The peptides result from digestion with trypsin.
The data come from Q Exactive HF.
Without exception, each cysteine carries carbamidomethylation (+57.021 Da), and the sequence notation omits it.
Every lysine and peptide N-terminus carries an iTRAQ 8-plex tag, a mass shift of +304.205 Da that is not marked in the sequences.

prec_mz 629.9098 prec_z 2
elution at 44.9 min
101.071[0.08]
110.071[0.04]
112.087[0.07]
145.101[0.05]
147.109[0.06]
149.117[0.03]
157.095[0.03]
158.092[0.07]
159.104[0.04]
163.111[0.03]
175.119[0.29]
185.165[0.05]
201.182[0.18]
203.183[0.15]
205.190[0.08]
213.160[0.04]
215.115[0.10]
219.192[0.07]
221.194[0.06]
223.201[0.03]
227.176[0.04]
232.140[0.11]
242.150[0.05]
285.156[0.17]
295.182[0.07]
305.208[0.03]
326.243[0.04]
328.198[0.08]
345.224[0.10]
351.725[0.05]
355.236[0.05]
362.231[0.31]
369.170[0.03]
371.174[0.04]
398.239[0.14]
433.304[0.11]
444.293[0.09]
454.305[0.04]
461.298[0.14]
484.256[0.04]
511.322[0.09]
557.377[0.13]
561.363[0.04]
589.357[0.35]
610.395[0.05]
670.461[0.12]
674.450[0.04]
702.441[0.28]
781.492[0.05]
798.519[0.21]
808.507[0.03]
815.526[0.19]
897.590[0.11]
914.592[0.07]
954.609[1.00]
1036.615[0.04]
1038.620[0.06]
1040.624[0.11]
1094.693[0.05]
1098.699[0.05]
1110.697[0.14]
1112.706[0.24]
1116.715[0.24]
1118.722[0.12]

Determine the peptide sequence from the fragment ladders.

Taking the precursor at m/z 629.9098 with its charge of 2+, we get a neutral mass of 1257.805 Da.

The y ions, taken from the C-terminus, build up from water plus a proton (19.018):
y1 175.119: +156.101 = R
y2 232.140: +57.021 = G
y3 345.224: +113.084 = L/I
y4 444.293: +99.069 = V
y5 557.377: +113.084 = L/I
y6 670.461: +113.084 = L/I
y7 798.519: +128.058 = Q
y8 897.590: +99.071 = V
The gap from the last y ion to the whole peptide (MH+) is 361.22, which corresponds to G with the terminal +304.21

b series, N-terminal end first, starting from the mass of a proton (1.007):
b1 362.231: +361.224 = G with the terminal +304.21
b2 461.298: +99.067 = V
b3 589.357: +128.059 = Q
b4 702.441: +113.084 = L/I
b5 815.526: +113.085 = L/I
b6 914.592: +99.066 = V
Last b ion to whole peptide (MH+, less water): 326.21 = a stretch of undetermined residues

The matched peptide reads GVQILVIGR and has a calculated mass of 1257.808 Da. The ladders do not distinguish L from I.

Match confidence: almost certain, 99%
Ion assignments:
589.36  b3
362.23  b1
175.12  y1
702.44  b4
798.52  y7
815.53  b5
461.30  b2
557.38  y5
670.46  y6
897.59  y8
433.30  a2
232.14  y2
215.12  y2-17
345.22  y3
444.29  y4
101.07  immonium Q
328.20  y3-17
158.09  y1-17
914.59  b6
112.09  immonium R-17
242.15  int. QI
185.17  int. LV-28
355.24  int. QIL
781.49  y7-17
213.16  int. LV
227.18  int. IL
561.36  a3
326.24  int. ILV
454.31  int. VQIL
674.45  a4